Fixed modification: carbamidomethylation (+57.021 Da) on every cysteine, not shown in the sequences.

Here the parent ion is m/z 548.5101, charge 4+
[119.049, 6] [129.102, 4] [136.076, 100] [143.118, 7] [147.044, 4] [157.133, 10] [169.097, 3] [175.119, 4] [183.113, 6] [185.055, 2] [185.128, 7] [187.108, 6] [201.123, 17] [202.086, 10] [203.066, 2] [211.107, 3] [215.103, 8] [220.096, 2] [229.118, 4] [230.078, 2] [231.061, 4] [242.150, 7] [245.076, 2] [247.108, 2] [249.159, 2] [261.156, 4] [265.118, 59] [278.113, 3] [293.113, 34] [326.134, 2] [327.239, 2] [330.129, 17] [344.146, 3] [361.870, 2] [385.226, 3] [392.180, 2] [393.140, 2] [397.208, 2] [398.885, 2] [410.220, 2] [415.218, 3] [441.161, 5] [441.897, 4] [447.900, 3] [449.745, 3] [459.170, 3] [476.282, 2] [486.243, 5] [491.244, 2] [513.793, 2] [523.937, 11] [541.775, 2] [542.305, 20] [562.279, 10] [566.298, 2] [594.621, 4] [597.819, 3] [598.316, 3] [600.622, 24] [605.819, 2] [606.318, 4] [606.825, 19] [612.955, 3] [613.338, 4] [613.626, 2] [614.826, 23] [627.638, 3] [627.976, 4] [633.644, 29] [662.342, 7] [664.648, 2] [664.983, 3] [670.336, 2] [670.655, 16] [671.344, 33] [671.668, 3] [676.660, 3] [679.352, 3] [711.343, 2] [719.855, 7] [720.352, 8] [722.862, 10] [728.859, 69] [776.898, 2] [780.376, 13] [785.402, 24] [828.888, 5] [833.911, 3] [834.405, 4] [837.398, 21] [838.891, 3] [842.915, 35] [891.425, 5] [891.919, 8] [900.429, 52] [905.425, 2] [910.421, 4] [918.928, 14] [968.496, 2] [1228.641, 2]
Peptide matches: {"YEVDDIDEEGKERHTLSR": "confident, 99%"}
Molecular formula: C91H143N27O36 | Calculated mass: 2190.0189 Da | Precursor error: -3.5 ppm | Matched intensity: 72% | Bond coverage: 15 of 17 | Precursor neutral mass: 2190.011 Da
Annotation: 175.119: y(1)+, 476.282: y(4)+, 613.338: y(5)+, 385.226: y(6)++, 449.745: y(7)++, 513.793: y(8)++, 542.305: y(9)++, 361.870: y(9)+++, 606.825: y(10)++, 671.344: y(11)++, 447.900: y(11)+++, 728.859: y(12)++, 486.243: y(12)+++, 785.402: y(13)++, 523.937: y(13)+++, 842.915: y(14)++, 562.279: y(14)+++, 900.429: y(15)++, 600.622: y(15)+++, 633.644: y(16)+++, 676.660: y(17)+++, 293.113: b(2)+, 392.180: b(3)+, 597.819: y(10)-H2O++, 598.316: y(10)-NH3++, 662.342: y(11)-H2O++, 719.855: y(12)-H2O++, 720.352: y(12)-NH3++, 833.911: y(14)-H2O++, 834.405: y(14)-NH3++, 891.425: y(15)-H2O++, 891.919: y(15)-NH3++, 265.118: a(2)+, 183.113: internal-LS-H2O, 187.108: internal-VD-CO, 201.123: internal-LS, 203.066: internal-DD-CO, 211.107: internal-EV-H2O, 215.103: internal-VD, 229.118: internal-EV, 231.061: internal-DD, 245.076: internal-DE, 326.134: internal-EVD-H2O, 330.129: internal-VDD, 344.146: internal-EVD, 459.170: internal-EVDD, 136.076: immonium Y

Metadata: The sample was taken from Homo sapiens. The protease here was trypsin. Precursor fragmentation: HCD.